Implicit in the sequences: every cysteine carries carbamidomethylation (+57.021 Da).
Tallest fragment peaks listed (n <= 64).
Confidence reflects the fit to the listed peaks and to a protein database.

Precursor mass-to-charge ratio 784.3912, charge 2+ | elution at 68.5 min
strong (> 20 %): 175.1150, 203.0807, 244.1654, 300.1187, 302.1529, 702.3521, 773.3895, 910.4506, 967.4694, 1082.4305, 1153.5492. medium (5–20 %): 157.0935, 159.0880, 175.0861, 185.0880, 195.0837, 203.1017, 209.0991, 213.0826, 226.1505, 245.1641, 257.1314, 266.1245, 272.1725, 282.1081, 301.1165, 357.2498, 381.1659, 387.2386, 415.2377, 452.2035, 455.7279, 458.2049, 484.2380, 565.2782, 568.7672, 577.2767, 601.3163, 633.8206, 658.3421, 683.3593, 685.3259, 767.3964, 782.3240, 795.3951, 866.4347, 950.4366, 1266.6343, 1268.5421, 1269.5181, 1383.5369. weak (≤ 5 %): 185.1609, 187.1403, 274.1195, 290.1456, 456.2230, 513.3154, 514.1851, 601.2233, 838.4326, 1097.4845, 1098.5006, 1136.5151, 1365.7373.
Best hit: AMVLWGHAPNSQTR (99%)
Mods: none
Calculated mass: 1566.7725 Da
Bonds covered: 7 of 13
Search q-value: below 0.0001
Source protein: Formate dehydrogenase, alpha subunit, putative (SPO1796, Q5LSH2)
Organism: Ruegeria pomeroyi
Precursor neutral mass: 1566.768 Da
Peaks accounted for: [(702.3521, "y6"), (773.3895, "y7"), (910.4506, "y8"), (455.7279, "y8 2+"), (967.4694, "y9"), (484.2380, "y9 2+"), (1153.5492, "y10"), (577.2767, "y10 2+"), (1266.6343, "y11"), (633.8206, "y11 2+"), (683.3593, "y12 2+"), (302.1529, "b3"), (415.2377, "b4"), (601.3163, "b5"), (658.3421, "b6"), (795.3951, "b7"), (866.4347, "b8"), (685.3259, "y6-NH3"), (950.4366, "y9-NH3"), (1136.5151, "y10-NH3"), (568.7672, "y10-NH3 2+"), (767.3964, "a7"), (266.1245, "int GHA"), (381.1659, "int WGH"), (452.2035, "int WGHA")]
Another precursor seems to contribute: SPDWDGQGCFQDR [z=2] - y2 290.1456, b3 300.1187, b5 601.2233, y6 782.3240, y9 1082.4305, y11 1383.5369

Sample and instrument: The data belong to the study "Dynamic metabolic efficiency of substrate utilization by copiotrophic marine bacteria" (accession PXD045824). The study covers Alteromonas macleodii and Ruegeria pomeroyi DSS-3. Recorded for this sample: strain: DSS-3; material: cells; medium: glucose + acetate. Peptides were generated by digestion with trypsin. Which instrument? Orbitrap Fusion.